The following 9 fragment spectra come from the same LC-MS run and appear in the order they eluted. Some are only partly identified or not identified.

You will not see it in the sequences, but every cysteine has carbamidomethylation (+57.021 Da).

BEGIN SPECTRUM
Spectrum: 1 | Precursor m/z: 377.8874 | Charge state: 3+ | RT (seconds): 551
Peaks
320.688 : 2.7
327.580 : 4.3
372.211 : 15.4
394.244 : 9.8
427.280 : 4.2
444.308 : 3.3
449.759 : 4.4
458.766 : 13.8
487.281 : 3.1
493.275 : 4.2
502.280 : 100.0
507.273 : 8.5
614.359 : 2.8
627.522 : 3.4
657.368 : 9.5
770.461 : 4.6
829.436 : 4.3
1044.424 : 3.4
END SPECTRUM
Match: unknown

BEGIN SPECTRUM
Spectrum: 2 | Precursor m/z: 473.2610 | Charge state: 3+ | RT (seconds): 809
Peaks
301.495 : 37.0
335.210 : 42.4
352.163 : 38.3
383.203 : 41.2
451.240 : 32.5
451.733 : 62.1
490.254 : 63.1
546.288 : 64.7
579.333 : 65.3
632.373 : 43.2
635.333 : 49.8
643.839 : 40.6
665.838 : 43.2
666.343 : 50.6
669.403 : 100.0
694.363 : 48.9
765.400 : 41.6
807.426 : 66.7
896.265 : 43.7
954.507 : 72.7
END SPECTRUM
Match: LVNHFVT(+27.99)EFKR (confidence 0.35); else something unlisted (confidence 0.65)
Peak annotations: y8^2 = 546.288, y4 = 579.333, y10-H2O^2 = 643.839, y6 = 807.426, y7 = 954.507

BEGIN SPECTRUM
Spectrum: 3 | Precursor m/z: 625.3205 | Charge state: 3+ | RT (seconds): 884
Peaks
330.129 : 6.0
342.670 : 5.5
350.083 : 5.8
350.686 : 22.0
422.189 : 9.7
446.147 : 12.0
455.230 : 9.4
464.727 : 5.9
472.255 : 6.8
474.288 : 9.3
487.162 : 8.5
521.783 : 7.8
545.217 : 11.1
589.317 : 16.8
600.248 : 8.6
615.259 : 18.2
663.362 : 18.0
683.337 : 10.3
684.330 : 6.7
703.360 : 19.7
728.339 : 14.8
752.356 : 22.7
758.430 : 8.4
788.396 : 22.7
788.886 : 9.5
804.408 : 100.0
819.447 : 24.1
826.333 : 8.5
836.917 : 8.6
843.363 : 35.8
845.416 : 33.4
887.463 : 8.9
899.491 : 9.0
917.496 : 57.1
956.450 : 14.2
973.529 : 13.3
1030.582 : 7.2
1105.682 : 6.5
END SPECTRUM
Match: DIKPDNCLITNDDVLK with an M+1 precursor (confidence 0.90)
Peak annotations: DDV internal = 330.129, b7^2 = 422.189, y4 = 474.288, PDNC internal = 487.162, y5 = 589.317, PDNCL internal = 600.248, b6 = 683.337, y6 = 703.360, y7 = 804.408, b7-NH3 = 826.333, b7 = 843.363, y8-H2O = 899.491, y8 = 917.496, b8 = 956.450, y9 = 1030.582

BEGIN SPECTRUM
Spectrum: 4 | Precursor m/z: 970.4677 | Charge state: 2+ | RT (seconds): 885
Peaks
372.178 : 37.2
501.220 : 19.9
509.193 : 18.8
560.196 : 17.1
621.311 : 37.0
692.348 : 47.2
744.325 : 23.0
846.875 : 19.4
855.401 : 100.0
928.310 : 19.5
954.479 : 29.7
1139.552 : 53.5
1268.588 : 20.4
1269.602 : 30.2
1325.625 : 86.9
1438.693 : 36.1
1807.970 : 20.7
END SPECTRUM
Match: IEEELGENAVYAGQNFR with an M+1 precursor (confidence 0.99)
Peak annotations: b3 = 372.178, b4 = 501.220, y5 = 621.311, y6 = 692.348, y7 = 855.401, y8 = 954.479, y10 = 1139.552, y11 = 1268.588, y11 isotope = 1269.602, y12 = 1325.625, y13 = 1438.693

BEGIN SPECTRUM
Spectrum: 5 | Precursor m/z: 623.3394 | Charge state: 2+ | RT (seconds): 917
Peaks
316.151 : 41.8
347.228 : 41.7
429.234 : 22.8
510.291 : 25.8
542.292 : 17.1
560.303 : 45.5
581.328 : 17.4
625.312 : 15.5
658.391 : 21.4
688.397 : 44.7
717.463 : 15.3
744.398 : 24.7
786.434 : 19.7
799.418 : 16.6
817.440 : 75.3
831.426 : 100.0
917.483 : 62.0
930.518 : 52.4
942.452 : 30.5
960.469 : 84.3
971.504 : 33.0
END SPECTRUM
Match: (+27.99)-SSLLEKGLDGAK (confidence 0.20); else S(+27.99)SLLEKGLDGAK (confidence 0.10); else SS(+27.99)LLEKGLDGAK (confidence 0.10); else something unlisted (confidence 0.60)
The peaks do not settle the modification site.
Peak annotations (best match): b3 = 316.151, b4 = 429.234, y6-H2O = 542.292, y6 = 560.303, y7 = 688.397, y8 = 817.440, y9 = 930.518, b9 = 971.504

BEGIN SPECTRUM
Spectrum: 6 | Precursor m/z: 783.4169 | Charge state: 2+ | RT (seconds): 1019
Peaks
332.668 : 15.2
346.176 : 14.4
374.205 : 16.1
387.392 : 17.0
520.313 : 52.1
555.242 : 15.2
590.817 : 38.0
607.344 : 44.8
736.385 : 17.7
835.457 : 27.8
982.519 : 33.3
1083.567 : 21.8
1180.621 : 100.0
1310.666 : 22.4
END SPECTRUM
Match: GVVEPTFVESPLYK with an M+1 precursor (confidence 0.99)
Peak annotations: PTF internal = 346.176, PLY internal = 374.205, y4 = 520.313, y10^2 = 590.817, y5 = 607.344, y6 = 736.385, y7 = 835.457, y8 = 982.519, y9 = 1083.567, y10 = 1180.621

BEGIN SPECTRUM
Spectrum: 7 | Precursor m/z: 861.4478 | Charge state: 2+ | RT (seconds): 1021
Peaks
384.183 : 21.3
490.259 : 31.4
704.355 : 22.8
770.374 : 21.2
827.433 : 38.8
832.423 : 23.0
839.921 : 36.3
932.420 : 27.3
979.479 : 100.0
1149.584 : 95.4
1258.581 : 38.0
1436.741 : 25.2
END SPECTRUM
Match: GINSSIAVFQDVTGNAK with an M+1 precursor (confidence 0.90)
Peak annotations: y5 = 490.259, y7 = 704.355, y8 = 832.423, y9 = 979.479, y11 = 1149.584, y14 = 1436.741

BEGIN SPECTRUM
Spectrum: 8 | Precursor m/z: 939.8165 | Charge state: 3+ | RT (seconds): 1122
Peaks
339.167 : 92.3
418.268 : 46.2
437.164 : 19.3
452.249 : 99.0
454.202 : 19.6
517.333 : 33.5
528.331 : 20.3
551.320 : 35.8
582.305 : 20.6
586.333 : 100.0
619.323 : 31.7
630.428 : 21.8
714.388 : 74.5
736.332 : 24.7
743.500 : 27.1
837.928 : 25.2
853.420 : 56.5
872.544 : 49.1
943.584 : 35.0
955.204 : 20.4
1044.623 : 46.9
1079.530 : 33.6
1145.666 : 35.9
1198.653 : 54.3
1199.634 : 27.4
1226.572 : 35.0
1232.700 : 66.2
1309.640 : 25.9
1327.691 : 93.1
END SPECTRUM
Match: YAPIHAEAPEFTEQSTTAEILVTGIK with an M+1 precursor (confidence 0.98)
Peak annotations: y4 = 418.268, y5 = 517.333, b5 = 582.305, PIHAEA internal = 619.323, y6 = 630.428, y7 = 743.500, b8 = 853.420, y8 = 872.544, y9 = 943.584, y10 = 1044.623, b10 = 1079.530, y11 = 1145.666, b11 = 1226.572, y12 = 1232.700, b12-H2O = 1309.640

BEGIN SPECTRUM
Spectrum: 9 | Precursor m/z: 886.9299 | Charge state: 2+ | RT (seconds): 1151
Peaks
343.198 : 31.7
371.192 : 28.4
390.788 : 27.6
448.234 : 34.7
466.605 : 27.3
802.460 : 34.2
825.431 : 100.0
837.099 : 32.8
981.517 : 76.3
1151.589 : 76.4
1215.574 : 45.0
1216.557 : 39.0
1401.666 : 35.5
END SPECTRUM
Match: AADIWSM(+15.99)GVTLYCLR with an M+1 precursor (confidence 0.90)
Peak annotations: a4 = 343.198, b4 = 371.192, y3 = 448.234, y6 = 825.431, y8 = 981.517, y10-CH4SO = 1151.589, y10 = 1215.574, y11 = 1401.666

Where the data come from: The study asks how calcium signals in hyphae of the filamentous fungus Aspergillus nidulans are passed to downstream targets. GFP- or RFP-tagged calmodulin and the calmodulin-dependent kinases CmkA, CmkB and CmkC were immunoprecipitated, and co-precipitating proteins were identified by LC-MS/MS against an untagged wild type control. This dataset holds two runs from the CmkC pull-down. Mycelial lysates of GFP-tagged strains were immunoprecipitated with GFP-trap. Co-precipitated proteins were checked by SDS-PAGE and identified by LC-MS/MS on a Q Exactive. The sample: organism: Aspergillus nidulans. The sample was digested using trypsin. Instrument: Q Exactive (fragmentation by HCD).